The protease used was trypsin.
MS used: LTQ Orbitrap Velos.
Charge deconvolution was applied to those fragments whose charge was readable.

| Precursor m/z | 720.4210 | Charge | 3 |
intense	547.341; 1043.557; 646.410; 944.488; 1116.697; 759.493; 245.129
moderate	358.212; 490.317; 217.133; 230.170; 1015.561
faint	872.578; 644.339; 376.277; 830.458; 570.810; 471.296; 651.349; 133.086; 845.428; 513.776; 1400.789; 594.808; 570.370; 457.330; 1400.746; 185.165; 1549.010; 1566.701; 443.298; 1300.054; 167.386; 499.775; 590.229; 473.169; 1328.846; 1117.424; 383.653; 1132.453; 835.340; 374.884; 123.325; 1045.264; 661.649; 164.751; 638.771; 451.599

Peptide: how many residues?
The peptide has 15 residues.

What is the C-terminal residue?
It is lysine (K).

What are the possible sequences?
VK(tmt)EDENVPFLLVGNK(tmt)
Confidence in the match: high, 99%

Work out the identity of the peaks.
376.28 (y1); 490.32 (y2); 547.34 (y3); 646.41 (y4); 759.49 (y5); 872.58 (y6); 1116.70 (y8); 457.33 (b2); 830.46 (b5); 944.49 (b6); 1043.56 (b7); 570.81 (b8++); 644.34 (b9++); 1400.75 (b10); 513.78 (b7-NH3++); 1015.56 (a7); 217.13 (int. PF-CO); 245.13 (int. PF); 358.21 (int. PFL); 471.30 (int. PFLL); 230.17 (tag ion)

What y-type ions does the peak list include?
y1, y2, y3, y4, y5, y6 and y8.

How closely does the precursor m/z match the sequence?
Calc. m/z 720.4207, error +0.4 ppm.

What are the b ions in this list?
b2, b5, b6, b7, b8, b9 and b10.

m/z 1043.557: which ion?
m/z: 1043.557 | Ion: b7 | Description: the first 7 residues (VKEDENV), charge 1+